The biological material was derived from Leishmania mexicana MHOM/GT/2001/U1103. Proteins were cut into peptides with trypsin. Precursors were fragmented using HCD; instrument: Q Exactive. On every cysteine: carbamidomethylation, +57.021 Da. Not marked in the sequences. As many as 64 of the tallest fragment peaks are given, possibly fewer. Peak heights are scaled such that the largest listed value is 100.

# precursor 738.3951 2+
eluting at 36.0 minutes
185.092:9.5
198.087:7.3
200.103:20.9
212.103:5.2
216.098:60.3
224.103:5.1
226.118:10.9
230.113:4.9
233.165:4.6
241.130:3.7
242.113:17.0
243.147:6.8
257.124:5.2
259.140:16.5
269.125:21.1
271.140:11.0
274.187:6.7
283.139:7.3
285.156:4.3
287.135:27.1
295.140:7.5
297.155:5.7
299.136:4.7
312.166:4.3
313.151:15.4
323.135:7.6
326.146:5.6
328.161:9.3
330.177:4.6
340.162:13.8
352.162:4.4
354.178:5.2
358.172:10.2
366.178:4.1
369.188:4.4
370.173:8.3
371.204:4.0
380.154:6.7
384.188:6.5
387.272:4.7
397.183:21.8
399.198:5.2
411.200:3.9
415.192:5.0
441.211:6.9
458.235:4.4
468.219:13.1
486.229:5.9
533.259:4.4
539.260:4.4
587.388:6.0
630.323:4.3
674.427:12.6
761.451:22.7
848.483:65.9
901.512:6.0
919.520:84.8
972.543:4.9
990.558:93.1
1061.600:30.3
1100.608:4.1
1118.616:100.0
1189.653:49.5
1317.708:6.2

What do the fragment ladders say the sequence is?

A neutral mass of 1474.776 Da follows from the precursor at m/z 738.3951 with charge 2+.

The y series is read from the C-terminus and starts from water plus a proton (19.018):
y2 274.187: +255.169 = perhaps R + V (order unknown)
y3 387.272: +113.085 = L/I
y5 587.388: +200.116 = perhaps L/I + S, or T + V (order unknown)
y7 761.451: +174.063 = a gap consistent with S + S
y8 848.483: +87.032 = S
y9 919.520: +71.037 = A
y10 990.558: +71.038 = A
y11 1061.600: +71.042 = A
y12 1118.616: +57.016 = G
y13 1189.653: +71.037 = A
y 1317.708: +128.055 = perhaps Q, or A + G (order unknown)
From the last y ion to the whole peptide (MH+): 158.07 = perhaps A + S, or G + T (order unknown)

b series, read from the N-terminus, beginning at a proton (1.007):
b 216.098: +215.091 = perhaps N + T, or Q + S (order unknown)
b 287.135: +71.037 = A
b 358.172: +71.037 = A
b 415.192: +57.020 = G
b 486.229: +71.037 = A

The complement of y 1317.708 lies 57.02 from b 216.098: G

Combined: <gap 158.07>GAAGAAAS<gap 174.063><gap 200.116>L<gap 255.169>. These steps give only the mass of each gap. Read L as L or I.

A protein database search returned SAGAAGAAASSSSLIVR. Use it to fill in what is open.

Gap 158.07 -> SA (158.069)
Gap 174.063 -> SS (174.064)
Gap 200.116 -> SL (200.116)
Gap 255.169 -> VR (255.170)
The whole peptide comes to 1474.774 Da, against 1474.776 measured.

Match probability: 0.99
Ion assignments: 198.087: b3-18 | 200.103: AGA internal | 212.103: AAS-18 internal | 216.098: b3 | 230.113: AAS internal | 257.124: GAAG internal | 259.140: a4 | 269.125: b4-18 | 271.140: AGAA internal | 274.187: y2 | 287.135: b4 | 330.177: a5 | 340.162: b5-18 | 358.172: b5 | 387.272: y3 | 397.183: b6-18 | 415.192: b6 | 458.235: a7 | 468.219: b7-18 | 486.229: b7 | 539.260: b8-18 | 587.388: y5 | 761.451: y7 | 848.483: y8 | 901.512: y9-18 | 919.520: y9 | 972.543: y10-18 | 990.558: y10 | 1061.600: y11 | 1100.608: y12-18 | 1118.616: y12 | 1189.653: y13 | 1317.708: y15